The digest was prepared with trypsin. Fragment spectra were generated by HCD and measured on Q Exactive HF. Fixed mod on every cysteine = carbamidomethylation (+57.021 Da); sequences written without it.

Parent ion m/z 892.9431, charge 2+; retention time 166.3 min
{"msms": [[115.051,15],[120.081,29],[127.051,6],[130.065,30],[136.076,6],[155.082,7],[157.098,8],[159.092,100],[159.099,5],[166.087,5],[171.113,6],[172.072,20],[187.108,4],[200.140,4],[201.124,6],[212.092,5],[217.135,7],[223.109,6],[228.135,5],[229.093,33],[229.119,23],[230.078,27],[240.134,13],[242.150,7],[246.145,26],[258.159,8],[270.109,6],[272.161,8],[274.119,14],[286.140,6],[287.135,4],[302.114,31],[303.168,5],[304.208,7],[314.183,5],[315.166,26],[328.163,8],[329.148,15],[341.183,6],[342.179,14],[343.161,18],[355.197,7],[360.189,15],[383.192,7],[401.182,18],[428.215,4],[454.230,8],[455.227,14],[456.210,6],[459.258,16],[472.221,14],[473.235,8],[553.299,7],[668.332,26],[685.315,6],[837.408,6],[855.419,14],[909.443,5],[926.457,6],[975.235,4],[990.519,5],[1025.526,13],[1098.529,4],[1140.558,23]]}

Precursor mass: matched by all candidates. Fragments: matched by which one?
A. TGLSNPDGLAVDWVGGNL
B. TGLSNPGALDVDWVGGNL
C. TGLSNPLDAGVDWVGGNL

A, that is, TGLSNPDGLAVDWVGGNL.

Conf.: high
Peak assignments:
  159.092 imm. W
  229.093 int(GGN)
  246.145 y2
  315.166 int(LSN)
  229.119 y2-NH3
  1140.558 b12
  343.161 y4-NH3
  401.182 int(VDW)
  459.258 y5
  360.189 y4
  855.419 b9
  455.227 b5-H2O
  472.221 int(AVDW)
  342.179 y4-H2O
  1025.526 b11
  473.235 b5
  328.163 int(VGGN)
  272.161 b3
  454.230 int(PDGLA)
  553.299 int(PDGLAV)
  242.150 int(GLA)
  383.192 int(PDGL)
  270.109 int(PDG)
  837.408 b9-H2O
  341.183 b4-H2O
  926.457 b10
  286.140 y3-NH3
  456.210 b5-NH3
  685.315 b7
  303.168 y3
  228.135 y2-H2O